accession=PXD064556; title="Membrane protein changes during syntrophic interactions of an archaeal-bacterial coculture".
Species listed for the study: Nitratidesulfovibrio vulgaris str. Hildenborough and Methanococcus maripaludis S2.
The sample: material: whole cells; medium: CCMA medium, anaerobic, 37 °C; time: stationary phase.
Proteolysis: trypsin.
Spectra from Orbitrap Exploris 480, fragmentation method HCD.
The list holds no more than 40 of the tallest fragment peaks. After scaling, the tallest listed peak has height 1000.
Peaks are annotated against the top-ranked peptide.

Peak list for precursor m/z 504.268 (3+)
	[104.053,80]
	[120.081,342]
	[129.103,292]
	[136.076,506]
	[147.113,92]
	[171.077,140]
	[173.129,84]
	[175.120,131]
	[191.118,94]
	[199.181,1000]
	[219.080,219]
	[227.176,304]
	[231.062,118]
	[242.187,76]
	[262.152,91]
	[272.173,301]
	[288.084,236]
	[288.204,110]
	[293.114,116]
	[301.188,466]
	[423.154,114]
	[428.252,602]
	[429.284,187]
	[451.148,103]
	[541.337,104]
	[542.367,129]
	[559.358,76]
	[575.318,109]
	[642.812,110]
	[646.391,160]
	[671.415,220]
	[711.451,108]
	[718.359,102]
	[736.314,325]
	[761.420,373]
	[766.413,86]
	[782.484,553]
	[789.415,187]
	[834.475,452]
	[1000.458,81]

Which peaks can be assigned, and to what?
y1 +K 147.113
y3 +PG 301.188
y4 +K 429.284
y5 +I 542.367
y6 +E 671.415
y7 +Y 834.475
y11^2 642.812
b2 +II 227.176
y1-18 129.103
a2 199.181
internal-DDG 288.084
internal-DDGY 451.148
imm(Y) 136.076

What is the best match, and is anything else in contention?
1. IIDDGYYEIKPGK | 99%

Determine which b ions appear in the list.
b2.

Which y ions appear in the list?
y1, y3, y4, y5, y6, y7 and y11.

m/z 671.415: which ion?
At m/z 671.415: y6, corresponding to the last 6 residues (EIKPGK), charge 1+.